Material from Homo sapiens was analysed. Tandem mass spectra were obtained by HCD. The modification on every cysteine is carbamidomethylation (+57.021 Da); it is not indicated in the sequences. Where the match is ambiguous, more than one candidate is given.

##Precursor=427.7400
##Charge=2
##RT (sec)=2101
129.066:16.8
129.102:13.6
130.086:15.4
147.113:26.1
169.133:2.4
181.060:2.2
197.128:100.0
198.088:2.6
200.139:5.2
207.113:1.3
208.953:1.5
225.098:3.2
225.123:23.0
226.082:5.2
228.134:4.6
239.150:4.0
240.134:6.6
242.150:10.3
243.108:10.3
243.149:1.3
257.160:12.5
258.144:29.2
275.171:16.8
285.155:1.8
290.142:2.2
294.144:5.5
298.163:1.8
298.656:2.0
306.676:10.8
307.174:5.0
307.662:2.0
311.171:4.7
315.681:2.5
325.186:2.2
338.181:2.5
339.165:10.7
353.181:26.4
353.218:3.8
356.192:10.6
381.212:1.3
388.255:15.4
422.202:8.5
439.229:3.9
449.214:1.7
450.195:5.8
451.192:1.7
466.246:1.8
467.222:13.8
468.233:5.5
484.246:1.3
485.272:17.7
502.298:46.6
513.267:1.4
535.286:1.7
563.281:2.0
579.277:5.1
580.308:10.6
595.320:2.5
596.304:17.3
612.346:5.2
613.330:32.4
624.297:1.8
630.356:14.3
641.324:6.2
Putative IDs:
1. [-17.0265]-QIQNLQK (confidence 0.80)
2. [-17.0265]-QLQNLQK (confidence 0.15)
Peak identities, assuming the first:
y1-H2O: 129.102
y1-NH3: 130.086
y1: 147.113
a2: 197.128
int(NL-CO): 200.139
b2-H2O: 207.113
b2: 225.123
int(NL): 228.134
int(IQ): 242.150
int(QN): 243.108
y2-H2O: 257.160
y2-NH3: 258.144
y2: 275.171
y5++: 315.681
a3: 325.186
b3: 353.181
int(IQN): 356.192
y3: 388.255
a4: 439.229
b4-H2O: 449.214
b4-NH3: 450.195
b4: 467.222
y4-NH3: 485.272
y4: 502.298
b5-NH3: 563.281
b5: 580.308
y5-NH3: 613.330
y5: 630.356